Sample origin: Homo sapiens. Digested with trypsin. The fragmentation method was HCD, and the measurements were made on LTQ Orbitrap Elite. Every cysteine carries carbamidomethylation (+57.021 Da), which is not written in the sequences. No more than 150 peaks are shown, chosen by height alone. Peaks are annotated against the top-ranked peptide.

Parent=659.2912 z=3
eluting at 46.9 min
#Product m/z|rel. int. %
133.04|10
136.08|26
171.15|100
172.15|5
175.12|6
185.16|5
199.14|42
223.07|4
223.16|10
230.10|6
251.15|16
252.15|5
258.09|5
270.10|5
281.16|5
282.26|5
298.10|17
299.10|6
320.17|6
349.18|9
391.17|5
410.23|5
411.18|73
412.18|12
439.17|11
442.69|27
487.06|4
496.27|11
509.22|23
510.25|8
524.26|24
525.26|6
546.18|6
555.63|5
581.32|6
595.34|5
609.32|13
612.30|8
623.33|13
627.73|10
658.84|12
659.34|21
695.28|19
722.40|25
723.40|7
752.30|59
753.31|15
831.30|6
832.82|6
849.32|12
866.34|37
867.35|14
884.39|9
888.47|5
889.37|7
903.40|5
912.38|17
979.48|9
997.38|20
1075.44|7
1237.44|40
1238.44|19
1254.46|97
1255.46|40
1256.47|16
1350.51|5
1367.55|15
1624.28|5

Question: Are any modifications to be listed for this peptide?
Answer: Yes, as follows: deamidation on Q13.

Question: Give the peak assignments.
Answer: 175.12: y(1) | 349.18: y(3) | 509.22: y(4) | 695.28: y(6) | 752.30: y(7) | 866.34: y(8) | 997.38: y(9) | 1254.46: y(11) | 627.73: y(11)^2 | 1367.55: y(12) | 832.82: y(14)^2 | 889.37: y(15)^2 | 199.14: b(2) | 609.32: b(5) | 722.40: b(6) | 410.23: b(7)^2 | 979.48: b(8) | 849.32: y(8)-NH3 | 1237.44: y(11)-NH3 | 1350.51: y(12)-NH3 | 171.15: a(2) | 581.32: a(5) | 223.16: HL-CO internal | 230.10: PC-CO internal | 251.15: HL internal | 258.09: PC internal | 298.10: CH internal | 411.18: ICH internal | 510.25: VICH internal | 524.26: ICHL internal | 133.04: Imm-C(cam) | 172.15: a(2) iso1 | 252.15: HL internal iso1 | 412.18: ICH internal iso1 | 525.26: ICHL internal iso1 | 723.40: b(6) iso1 | 867.35: y(8) iso1 | 1238.44: y(11)-NH3 iso1 | 1255.46: y(11) iso1 | 1256.47: y(11) iso2

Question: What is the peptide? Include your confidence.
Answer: VVICHLPCMNGGQ[+0.9840]CSSR, 98%

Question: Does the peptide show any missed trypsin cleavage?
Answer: It has none.